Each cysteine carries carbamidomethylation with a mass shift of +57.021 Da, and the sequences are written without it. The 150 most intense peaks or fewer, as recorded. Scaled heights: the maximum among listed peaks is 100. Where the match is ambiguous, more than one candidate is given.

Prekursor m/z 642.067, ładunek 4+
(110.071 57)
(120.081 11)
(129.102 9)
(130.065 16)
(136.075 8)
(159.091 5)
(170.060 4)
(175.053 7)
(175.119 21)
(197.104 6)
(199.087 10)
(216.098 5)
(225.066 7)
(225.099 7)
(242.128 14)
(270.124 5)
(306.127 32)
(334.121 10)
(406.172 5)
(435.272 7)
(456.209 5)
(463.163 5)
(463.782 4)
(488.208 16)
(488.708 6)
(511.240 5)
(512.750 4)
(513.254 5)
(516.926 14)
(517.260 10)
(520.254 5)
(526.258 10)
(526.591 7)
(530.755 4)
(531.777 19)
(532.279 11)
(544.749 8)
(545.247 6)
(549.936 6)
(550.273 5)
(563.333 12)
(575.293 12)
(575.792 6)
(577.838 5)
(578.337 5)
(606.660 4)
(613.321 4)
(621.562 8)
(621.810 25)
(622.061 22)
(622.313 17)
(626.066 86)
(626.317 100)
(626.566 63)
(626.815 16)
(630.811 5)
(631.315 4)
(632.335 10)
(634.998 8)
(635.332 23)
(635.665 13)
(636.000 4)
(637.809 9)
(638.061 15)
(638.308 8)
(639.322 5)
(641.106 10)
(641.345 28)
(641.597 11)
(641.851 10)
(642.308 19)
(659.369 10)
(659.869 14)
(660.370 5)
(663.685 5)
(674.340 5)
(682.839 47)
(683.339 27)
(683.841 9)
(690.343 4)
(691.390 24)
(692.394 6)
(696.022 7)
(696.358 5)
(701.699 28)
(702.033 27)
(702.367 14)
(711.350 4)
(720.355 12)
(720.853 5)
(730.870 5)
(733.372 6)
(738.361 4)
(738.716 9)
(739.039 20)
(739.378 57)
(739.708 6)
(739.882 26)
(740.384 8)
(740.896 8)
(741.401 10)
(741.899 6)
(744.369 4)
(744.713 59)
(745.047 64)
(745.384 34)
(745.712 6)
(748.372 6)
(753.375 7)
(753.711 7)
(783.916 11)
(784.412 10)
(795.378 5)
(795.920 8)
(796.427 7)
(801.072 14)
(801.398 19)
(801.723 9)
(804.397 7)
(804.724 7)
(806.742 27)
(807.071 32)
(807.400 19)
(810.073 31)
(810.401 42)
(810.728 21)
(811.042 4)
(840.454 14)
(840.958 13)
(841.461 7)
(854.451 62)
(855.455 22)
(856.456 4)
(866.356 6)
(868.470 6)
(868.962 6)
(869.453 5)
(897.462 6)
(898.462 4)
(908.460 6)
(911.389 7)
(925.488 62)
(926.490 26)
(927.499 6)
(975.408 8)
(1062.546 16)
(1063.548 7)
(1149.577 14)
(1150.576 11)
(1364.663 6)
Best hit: M[Oxidation]WENRQNLLSQSHAYQQFLR 99%
PTMs: oxidation on M1
Monoisotopic mass: 2564.2343 Da
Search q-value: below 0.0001
Observed mass: 2564.239 Da
Annotated peaks: 175.12 y1 | 435.27 y3 | 563.33 y4 | 691.39 y5 | 854.45 y6 | 925.49 y7 | 1062.55 y8 | 531.78 y8(2+) | 1149.58 y9 | 575.29 y9(2+) | 639.32 y10(2+) | 1364.66 y11 | 682.84 y11(2+) | 739.38 y12(2+) | 795.92 y13(2+) | 663.69 y16(3+) | 701.70 y17(3+) | 744.71 y18(3+) | 806.74 y19(3+) | 334.12 b2 | 463.16 b3 | 975.41 b7 | 488.21 b7(2+) | 544.75 b8(2+) | 908.46 y7-NH3 | 630.81 y10-NH3(2+) | 730.87 y12-NH3(2+) | 270.12 b2-CH4SO | 306.13 a2 | 626.07 precursor-CH4SO(4+) | 637.81 precursor-NH3(4+) | 197.10 internal-SH-CO | 216.10 internal-SQ | 225.10 internal-SH | 513.25 internal-NRQN | 110.07 imm H | 120.08 imm F | 136.08 imm Y | 159.09 imm W | 488.71 b7(2+)+i | 532.28 y8(2+)+i | 545.25 b8(2+)+i | 575.79 y9(2+)+i | 626.32 precursor-CH4SO(4+)+i | 626.57 precursor-CH4SO(4+)+2i | 626.82 precursor-CH4SO(4+)+3i | 631.32 y10-NH3(2+)+i | 638.06 precursor-NH3(4+)+i | 638.31 precursor-NH3(4+)+2i | 683.34 y11(2+)+i | 683.84 y11(2+)+2i | 692.39 y5+i | 702.03 y17(3+)+i | 702.37 y17(3+)+2i | 739.88 y12(2+)+i | 740.38 y12(2+)+2i | 745.05 y18(3+)+i | 745.38 y18(3+)+2i | 745.71 y18(3+)+3i | 796.43 y13(2+)+i | 807.07 y19(3+)+i | 807.40 y19(3+)+2i | 855.46 y6+i | 856.46 y6+2i | 926.49 y7+i | 927.50 y7+2i | 1063.55 y8+i | 1150.58 y9+i

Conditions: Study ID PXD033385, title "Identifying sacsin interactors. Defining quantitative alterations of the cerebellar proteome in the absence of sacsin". Species listed for the study: Homo sapiens and Mus musculus. The digest was prepared with trypsin. Fragmentation technique: HCD.